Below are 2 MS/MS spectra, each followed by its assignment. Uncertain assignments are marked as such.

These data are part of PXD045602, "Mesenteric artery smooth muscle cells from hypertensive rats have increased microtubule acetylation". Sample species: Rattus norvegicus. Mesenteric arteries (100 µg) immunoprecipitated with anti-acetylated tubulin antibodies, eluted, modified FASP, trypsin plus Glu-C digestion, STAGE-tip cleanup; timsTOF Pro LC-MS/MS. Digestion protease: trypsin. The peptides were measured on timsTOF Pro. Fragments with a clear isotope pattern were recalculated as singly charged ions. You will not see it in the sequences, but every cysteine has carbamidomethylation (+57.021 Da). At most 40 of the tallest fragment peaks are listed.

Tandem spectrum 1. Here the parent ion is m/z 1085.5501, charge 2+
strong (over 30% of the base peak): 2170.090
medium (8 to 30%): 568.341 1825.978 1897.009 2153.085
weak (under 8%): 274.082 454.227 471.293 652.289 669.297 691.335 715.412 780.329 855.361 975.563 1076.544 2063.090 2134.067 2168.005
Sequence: CP[Oxidation]APNLEGGPSVFIFPPNIK 40%
Neutral mass: 2169.086 Da
Fragment matches:
- b2, 274.08
- internal PNLE, 454.23
- y4, 471.29
- y5, 568.34
- b6, 669.30
- y6, 715.41
- b7-H2O, 780.33
- b8, 855.36
- y8, 975.56
- parent-H2O++, 1076.54
- y17, 1825.98
- y18, 1897.01
- parent, 2170.09

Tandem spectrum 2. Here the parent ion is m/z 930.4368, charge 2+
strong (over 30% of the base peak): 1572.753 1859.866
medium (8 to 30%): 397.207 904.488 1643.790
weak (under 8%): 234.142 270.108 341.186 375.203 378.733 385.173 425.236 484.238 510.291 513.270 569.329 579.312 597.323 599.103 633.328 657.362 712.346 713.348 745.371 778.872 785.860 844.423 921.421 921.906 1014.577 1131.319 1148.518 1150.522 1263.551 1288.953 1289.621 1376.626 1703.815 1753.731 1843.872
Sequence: DTAPVLDSDGS[Dehydrated]YFIYSK 35%; alternatively DTAPVLDS[Dehydrated]DGSYFIYSK 35%; alternatively DTAPVLDSD[Dehydrated]GSYFIYSK 20%
These differ only in where the modification sits.
Neutral mass: 1858.859 Da
Fragment matches (top candidate):
- y2, 234.14
- b3-H2O, 270.11
- b4, 385.17
- y3, 397.21
- internal PVLD, 425.24
- b5, 484.24
- y4, 510.29
- a6, 569.33
- b6-H2O, 579.31
- b6, 597.32
- y5, 657.36
- b7, 712.35
- parent-H2O++, 921.42
- y10, 1148.52
- y11, 1263.55
- y12, 1376.63
- y14, 1572.75
- y15, 1643.79
- parent, 1859.87